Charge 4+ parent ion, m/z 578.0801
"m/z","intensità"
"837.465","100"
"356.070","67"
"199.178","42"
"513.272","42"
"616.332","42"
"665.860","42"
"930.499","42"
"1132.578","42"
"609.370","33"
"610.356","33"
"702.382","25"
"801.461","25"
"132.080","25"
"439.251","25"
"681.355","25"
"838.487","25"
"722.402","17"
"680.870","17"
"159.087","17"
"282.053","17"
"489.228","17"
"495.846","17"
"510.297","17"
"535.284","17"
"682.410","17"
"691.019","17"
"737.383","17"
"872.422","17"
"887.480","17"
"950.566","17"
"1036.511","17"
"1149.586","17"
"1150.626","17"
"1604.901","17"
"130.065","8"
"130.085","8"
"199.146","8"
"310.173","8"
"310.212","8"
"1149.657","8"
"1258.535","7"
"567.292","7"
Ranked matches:
  EKYLKGDTTIPLIDIVSIYK, 90%
Modifications: none | Theoretical neutral mass: 2308.2930 Da | Explained intensity: 27% | Backbone bonds with an ion: 6 of 19 | Neutral mass: 2308.291 Da | Residues whose order the peaks leave open: E1-T9, I10-L12, D14-I15, S17-I18, Y19-K20
Peak annotations:
ion	m/z
y1-NH3	130.085
y2	310.173
y4	510.297
y5	609.370
b6-NH3	702.382
y7	837.465
y8	950.566
b9	1036.511
b10-NH3	1132.578

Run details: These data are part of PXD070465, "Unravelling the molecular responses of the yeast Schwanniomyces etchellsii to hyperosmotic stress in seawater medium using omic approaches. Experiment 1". Recorded for this sample: organism: Schwanniomyces etchellsii; strain: CECT 11406; material: yeast cells. The sample was digested using trypsin. The instrument was TripleTOF 6600+.